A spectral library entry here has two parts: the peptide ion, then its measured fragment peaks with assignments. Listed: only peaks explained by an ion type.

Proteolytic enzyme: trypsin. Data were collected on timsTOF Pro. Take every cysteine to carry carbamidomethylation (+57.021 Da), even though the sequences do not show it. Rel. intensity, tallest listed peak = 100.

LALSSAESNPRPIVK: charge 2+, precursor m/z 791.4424
```
272.157/45 "internal-ALS"
310.210/24 "internal-PIV"
428.172/36 "internal-ESNP"
456.320/36 "y4"
472.271/23 "b5"
599.322/69 "y11++"
612.403/66 "y5"
668.868/19 "b13++"
672.354/43 "b7"
690.379/34 "y13-H2O++"
699.382/96 "y13++"
709.479/25 "y6"
709.891/20 "b14-NH3++"
734.897/100 "y14++"
782.437/59 "prec-H2O++"
806.482/77 "y7-NH3"
823.500/29 "y7"
855.411/12 "b9-H2O"
856.405/12 "b9-NH3"
910.541/56 "y8"
952.456/28 "b10-H2O"
1022.553/22 "y9-NH3"
1039.578/53 "y9"
1126.564/26 "b11"
1197.662/37 "y11"
1284.666/61 "y12"
1397.786/31 "y13"
```
Confidence: 0.99

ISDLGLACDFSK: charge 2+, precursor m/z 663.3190
```
298.137/34 "b3-H2O"
399.222/9 "internal-DLGL"
486.250/21 "b5"
496.234/17 "y4"
656.265/56 "y5"
709.284/14 "y6-H2O"
727.297/100 "y6"
840.383/24 "y7"
897.408/45 "y8"
1010.479/11 "y9"
1195.532/9 "y11-NH3"
1212.547/45 "y11"
```
Confidence: 0.99

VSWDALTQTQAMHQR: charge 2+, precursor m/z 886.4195
```
440.241/12 "y3"
460.175/47 "internal-SWDA"
488.204/15 "b4"
541.234/11 "b5-H2O"
642.307/40 "y5"
642.830/10 "y11++"
654.331/13 "b6-H2O"
672.327/23 "b6"
753.331/12 "y6-NH3"
755.364/11 "b7-H2O"
770.363/26 "y6"
773.388/13 "b7"
793.367/36 "y13++"
853.392/5 "y7-H2O"
871.411/88 "y7"
877.418/23 "prec-H2O++"
877.917/34 "prec-NH3++"
981.458/13 "y8-H2O"
999.466/64 "y8"
1083.488/13 "y9-NH3"
1100.517/100 "y9"
1213.591/11 "y10"
1284.646/18 "y11"
1381.671/12 "y12-H2O"
```
Confidence: 0.99

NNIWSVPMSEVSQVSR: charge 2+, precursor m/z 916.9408
```
229.090/7 "b2"
325.146/3 "b3-NH3"
342.173/29 "b3"
500.257/2 "a4"
501.239/2 "internal-NIWS"
528.249/19 "b4"
560.269/3 "y10++"
576.309/3 "y5"
597.272/20 "b5-H2O"
598.263/12 "b5-NH3"
615.282/19 "b5"
675.367/6 "y6"
696.337/63 "b6-H2O"
714.347/30 "b6"
746.364/3 "y13++"
793.394/3 "b7-H2O"
811.398/2 "b7"
874.411/3 "y8-NH3"
891.448/2 "y8"
907.932/4 "prec-H2O++"
908.434/11 "prec-NH3++"
1101.530/2 "y10-H2O"
1119.535/100 "y10"
1201.562/2 "y11-NH3"
1218.594/3 "y11"
1305.632/15 "y12"
1306.638/16 "y12 isotope"
1491.695/6 "y13"
```
Confidence: 0.99